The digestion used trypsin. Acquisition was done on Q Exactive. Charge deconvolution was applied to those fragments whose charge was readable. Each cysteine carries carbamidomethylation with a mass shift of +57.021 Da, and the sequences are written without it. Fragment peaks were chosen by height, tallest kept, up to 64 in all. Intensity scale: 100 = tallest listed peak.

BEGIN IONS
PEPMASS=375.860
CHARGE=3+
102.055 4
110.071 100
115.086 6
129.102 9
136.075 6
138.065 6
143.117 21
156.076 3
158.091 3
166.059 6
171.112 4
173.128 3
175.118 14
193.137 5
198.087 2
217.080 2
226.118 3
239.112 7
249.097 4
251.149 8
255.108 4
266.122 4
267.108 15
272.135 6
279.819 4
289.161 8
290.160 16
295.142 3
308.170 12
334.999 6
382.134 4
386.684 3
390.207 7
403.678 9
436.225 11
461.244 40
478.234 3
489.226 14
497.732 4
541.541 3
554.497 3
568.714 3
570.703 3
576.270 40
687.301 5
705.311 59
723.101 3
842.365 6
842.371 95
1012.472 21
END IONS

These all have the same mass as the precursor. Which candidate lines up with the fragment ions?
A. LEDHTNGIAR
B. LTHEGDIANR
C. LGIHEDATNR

LGIHEDATNR (C). A count of matched b and y ions gives 2 for A, 3 for B and 10 for C.

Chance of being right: 99%
Fragment assignments: 102.055 immonium E, 110.071 immonium H, 143.117 a2+, 158.091 y1-NH3+, 171.112 b2+, 175.118 y1+, 239.112 int HE-CO, 249.097 int HE-H2O, 251.149 int IH, 267.108 int HE, 272.135 y2-NH3+, 289.161 y2+, 308.170 int GIH, 382.134 int HED, 390.207 y3+, 461.244 y4+, 478.234 y8++, 497.732 y9-H2O++, 576.270 y5+, 687.301 y6-H2O+, 705.311 y6+, 842.371 y7+, 1012.472 y9+